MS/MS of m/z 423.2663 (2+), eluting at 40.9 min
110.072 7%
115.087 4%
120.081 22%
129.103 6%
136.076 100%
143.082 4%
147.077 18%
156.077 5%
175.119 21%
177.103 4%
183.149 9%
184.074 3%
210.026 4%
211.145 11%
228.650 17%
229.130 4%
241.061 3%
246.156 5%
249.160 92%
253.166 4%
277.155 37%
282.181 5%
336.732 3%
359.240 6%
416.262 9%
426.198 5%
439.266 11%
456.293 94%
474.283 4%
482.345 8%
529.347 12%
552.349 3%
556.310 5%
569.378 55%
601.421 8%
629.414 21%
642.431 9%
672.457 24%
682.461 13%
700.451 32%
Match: YLLPLAR
Estimated probability: 99%
Molecular formula: C41H68N10O9 | Precursor error: +1.1 ppm | Share of listed intensity explained: 68% | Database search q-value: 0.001 | Precursor neutral mass: 844.518 Da | Cleavage: one end was not made by the enzyme | Residues whose order the peaks leave open: none
Interpreted peaks: {"175.119": "y1", "246.156": "y2", "359.240": "y3", "456.293": "y4", "228.650": "y4++", "569.378": "y5", "682.461": "y6", "277.155": "b2", "229.130": "y2-NH3", "439.266": "y4-NH3", "552.349": "y5-NH3", "249.160": "a2", "183.149": "int(LP-CO)", "211.145": "int(LP)", "282.181": "int(PLA)", "136.076": "Imm-Y"}

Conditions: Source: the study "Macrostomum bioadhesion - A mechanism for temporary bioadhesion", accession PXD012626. This sample is of Macrostomum lignano origin. Sample conditions: strain: DV1; material: tail tissue; extract: deglycosylated. Protease for the digest: Lys-N. For these measurements the instrument was Q Exactive and fragmentation was done by HCD.